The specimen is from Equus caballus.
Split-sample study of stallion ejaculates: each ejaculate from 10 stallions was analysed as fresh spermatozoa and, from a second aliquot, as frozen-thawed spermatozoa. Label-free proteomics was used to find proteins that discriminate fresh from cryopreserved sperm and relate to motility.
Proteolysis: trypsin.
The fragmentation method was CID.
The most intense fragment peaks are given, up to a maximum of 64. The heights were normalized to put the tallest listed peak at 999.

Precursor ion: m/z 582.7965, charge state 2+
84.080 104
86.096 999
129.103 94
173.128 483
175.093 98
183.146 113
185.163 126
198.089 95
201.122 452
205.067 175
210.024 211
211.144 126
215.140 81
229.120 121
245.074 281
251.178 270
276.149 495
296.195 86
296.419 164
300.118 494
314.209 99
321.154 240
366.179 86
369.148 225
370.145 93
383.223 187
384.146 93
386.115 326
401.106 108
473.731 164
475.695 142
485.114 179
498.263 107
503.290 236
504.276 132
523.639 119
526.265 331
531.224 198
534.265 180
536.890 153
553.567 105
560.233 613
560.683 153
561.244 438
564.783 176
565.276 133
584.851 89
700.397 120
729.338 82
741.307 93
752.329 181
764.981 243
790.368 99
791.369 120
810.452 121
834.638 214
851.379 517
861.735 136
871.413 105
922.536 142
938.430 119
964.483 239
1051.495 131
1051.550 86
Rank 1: unknown